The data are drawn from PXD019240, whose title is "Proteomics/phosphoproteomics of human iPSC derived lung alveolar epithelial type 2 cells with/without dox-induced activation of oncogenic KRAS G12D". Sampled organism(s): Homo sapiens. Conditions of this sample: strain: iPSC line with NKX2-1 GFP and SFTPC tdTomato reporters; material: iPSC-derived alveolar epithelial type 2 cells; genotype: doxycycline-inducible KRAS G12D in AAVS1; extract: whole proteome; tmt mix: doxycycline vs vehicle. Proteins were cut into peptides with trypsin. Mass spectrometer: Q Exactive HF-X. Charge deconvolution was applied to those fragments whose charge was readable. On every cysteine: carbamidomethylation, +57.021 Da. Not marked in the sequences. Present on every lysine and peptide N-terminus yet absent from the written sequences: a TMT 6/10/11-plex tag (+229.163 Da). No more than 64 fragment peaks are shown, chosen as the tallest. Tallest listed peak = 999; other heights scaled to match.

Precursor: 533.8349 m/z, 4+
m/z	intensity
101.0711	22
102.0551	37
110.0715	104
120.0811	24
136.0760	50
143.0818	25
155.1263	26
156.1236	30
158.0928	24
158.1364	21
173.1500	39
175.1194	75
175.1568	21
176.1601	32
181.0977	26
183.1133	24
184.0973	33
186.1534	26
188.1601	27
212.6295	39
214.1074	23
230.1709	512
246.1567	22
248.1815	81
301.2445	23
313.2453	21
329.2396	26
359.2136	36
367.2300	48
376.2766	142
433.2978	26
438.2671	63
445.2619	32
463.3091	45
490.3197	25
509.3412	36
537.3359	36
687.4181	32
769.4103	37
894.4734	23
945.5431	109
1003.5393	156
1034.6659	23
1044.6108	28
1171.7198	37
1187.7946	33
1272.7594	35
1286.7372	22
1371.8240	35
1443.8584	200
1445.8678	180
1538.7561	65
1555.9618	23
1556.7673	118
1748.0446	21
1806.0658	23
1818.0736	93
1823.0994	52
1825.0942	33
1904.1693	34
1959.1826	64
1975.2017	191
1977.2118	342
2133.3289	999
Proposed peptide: ENKDVIQKNK
Confidence: 0.90
Modifications: only the fixed ones
Error: -1.5 ppm
Intensity explained: 20%
Backbone bonds with an ion: 5 of 9
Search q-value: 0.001
Taxon: Homo sapiens
Order not fixed by the main ion series: N2-D4, I6-K8
Peak annotations: imm. Q at 101.07, imm. E at 102.06, tag ion at 230.17, b1 at 359.21, y1 at 376.28, a2 at 445.26, y2 at 490.32, b4 at 945.54, b5 at 1044.61, y6 at 1187.79